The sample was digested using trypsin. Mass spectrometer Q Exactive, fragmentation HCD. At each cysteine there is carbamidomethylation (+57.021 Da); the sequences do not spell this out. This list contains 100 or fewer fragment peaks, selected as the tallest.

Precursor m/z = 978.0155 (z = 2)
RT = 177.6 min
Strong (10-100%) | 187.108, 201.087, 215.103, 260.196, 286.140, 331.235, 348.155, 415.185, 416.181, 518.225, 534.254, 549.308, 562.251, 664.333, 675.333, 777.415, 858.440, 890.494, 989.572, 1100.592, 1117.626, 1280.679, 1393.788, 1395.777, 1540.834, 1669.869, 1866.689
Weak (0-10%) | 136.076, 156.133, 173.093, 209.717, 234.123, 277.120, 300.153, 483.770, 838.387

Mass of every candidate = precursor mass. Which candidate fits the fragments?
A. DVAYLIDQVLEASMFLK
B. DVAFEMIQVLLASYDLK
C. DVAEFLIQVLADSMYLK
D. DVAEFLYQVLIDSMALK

Best fit: D
The b and y ions that match come to 5 for A, 6 for B, 10 for C and 18 for D.

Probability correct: 0.99
Peaks accounted for: y(11) 1280.679, y(10) 1117.626, y(8) 890.494, b(4) 415.185, y(7) 777.415, b(2) 215.103, y(12) 1393.788, y(6) 664.333, int. AE 201.087, b(3) 286.140, y(13) 1540.834, a(2) 187.108, y(9) 989.572, int. AEF 348.155, y(5) 549.308, b(6) 675.333, b(5) 562.251, y(10)-NH3 1100.592, y(2) 260.196, a(5) 534.254, y(3) 331.235, y(14) 1669.869, immonium Y 136.076, b(7) 838.387, int. EF 277.120, int. VAE 300.153, int. AE-CO 173.093